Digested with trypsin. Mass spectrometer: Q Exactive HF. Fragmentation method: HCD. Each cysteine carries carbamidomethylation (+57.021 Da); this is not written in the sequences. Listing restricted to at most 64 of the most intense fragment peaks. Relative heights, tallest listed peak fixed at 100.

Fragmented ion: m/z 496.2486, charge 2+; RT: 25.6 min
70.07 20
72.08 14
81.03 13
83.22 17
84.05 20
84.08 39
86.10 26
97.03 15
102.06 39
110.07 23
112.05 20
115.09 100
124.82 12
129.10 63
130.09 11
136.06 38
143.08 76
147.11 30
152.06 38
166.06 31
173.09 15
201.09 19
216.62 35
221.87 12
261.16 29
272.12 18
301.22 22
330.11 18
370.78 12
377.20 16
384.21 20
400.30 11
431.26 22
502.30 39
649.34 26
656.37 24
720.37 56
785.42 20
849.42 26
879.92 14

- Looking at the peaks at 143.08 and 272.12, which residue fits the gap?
  Here the gap is 129.04, a match for glutamate (E) with its residue mass of 129.04.

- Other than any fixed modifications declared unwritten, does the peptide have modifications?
  Yes. To report: oxidation on M5.

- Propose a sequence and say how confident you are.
  AAEAM[Oxidation]AGLNK, firm

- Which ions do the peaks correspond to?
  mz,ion
84.05,immonium E-H2O
84.08,immonium K-NH3
86.10,immonium L/I
102.06,immonium E
115.09,a2
129.10,y1-H2O
130.09,y1-NH3
143.08,b2
147.11,y1
173.09,internal AE-CO
201.09,internal AE
261.16,y2
272.12,b3
431.26,y4
502.30,y5
649.34,y6
720.37,y7
785.42,y8-CH4SO
849.42,y8

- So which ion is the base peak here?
  The identity of the m/z 115.09 peak is a2: the first 2 residues (AA), charge 1+, minus CO.

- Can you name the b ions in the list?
  b2 and b3.

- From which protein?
  TonB-dependent receptor (PBR_1563, D8DTX7), residues 299 to 308.

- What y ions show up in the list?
  y1, y2, y4, y5, y6, y7 and y8.